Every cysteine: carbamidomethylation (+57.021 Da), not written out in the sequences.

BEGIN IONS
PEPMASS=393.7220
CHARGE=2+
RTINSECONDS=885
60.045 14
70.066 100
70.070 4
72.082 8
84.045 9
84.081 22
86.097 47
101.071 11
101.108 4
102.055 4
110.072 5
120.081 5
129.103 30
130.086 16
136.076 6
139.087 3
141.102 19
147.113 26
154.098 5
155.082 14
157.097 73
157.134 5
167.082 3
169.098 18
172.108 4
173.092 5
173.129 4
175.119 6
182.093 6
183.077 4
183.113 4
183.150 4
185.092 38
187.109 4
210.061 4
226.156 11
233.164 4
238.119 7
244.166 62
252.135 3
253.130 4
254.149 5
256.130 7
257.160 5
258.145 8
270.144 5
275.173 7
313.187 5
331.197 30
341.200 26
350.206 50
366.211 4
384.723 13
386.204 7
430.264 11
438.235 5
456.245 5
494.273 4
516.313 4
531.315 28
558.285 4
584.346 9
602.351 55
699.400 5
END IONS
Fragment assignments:
147.113 → y1 +K
244.166 → y2 +P
331.197 → y3 +S
430.264 → y4 +V
531.315 → y5 +T
602.351 → y6 +A
699.400 → y7 +P
350.206 → y7++
185.092 → b2 +SP
256.130 → b3 +A
456.245 → b5 +TV
129.103 → y1-H2O
130.086 → y1-NH3
226.156 → y2-H2O
313.187 → y3-H2O
584.346 → y6-H2O
341.200 → y7-H2O++
167.082 → b2-H2O
238.119 → b3-H2O
438.235 → b5-H2O
60.045 → a1
157.097 → a2
141.102 → internal PA-CO
155.082 → internal AT-H2O
169.098 → internal PA
173.092 → internal AT
187.109 → internal VS
252.135 → internal PAT-H2O
270.144 → internal PAT
70.066 → imm P
72.082 → imm V
84.081 → imm K-NH3
101.108 → imm K
Ranking: {"SPATVSPK": 0.99}
Bonds covered: 7 of 7
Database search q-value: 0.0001
Observed mass: 785.429 Da
Order not fixed by the main ion series: none

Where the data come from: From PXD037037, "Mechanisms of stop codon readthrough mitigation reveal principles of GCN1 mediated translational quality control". Species listed for the study: Caenorhabditis elegans and Homo sapiens. Proteins were digested with trypsin. How were the spectra acquired? On Q Exactive HF, using HCD.